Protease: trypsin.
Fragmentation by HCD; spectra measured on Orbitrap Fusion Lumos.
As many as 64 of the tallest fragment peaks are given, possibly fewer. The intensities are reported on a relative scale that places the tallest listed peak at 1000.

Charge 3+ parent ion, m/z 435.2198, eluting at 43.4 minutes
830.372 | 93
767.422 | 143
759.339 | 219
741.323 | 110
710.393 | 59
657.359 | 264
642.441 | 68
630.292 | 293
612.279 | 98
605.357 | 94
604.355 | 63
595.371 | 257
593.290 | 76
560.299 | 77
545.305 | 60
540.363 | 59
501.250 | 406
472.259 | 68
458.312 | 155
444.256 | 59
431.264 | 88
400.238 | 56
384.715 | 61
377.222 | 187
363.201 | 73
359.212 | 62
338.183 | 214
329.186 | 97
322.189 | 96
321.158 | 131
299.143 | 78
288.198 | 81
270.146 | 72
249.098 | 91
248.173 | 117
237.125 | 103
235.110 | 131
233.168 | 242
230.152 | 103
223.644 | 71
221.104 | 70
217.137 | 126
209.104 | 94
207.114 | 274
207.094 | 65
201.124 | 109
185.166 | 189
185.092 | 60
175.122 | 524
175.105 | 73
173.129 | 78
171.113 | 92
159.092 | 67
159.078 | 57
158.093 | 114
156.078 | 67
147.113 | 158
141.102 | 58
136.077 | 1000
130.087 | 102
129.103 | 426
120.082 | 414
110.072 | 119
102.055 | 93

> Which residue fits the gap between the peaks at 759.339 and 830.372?
The residue mass of alanine (A) is 71.037, which matches the gap of 71.033.

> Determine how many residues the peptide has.
10 residues in total.

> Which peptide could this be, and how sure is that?
TKFPAEQ[+0.9840]YYR
How sure: 0.99
Other candidates: n/a

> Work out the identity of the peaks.
102.055: imm. E
120.082: imm. F
136.077: imm. Y
158.093: y1-NH3
175.122: y1
230.152: b2
321.158: y2-NH3
338.183: y2
359.212: b3-H2O
377.222: b3
501.250: y3
545.305: b5
593.290: y9-NH3++
612.279: y4-H2O
630.292: y4
741.323: y5-H2O
759.339: y5
830.372: y6

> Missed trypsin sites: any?
1 (after K2).

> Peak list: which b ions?
b2, b3 and b5.

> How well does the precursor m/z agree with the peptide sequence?
We calculate m/z 435.2154, so the error is +10.0 ppm.

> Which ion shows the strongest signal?
m/z 136.077 is imm. Y: the immonium ion of tyrosine.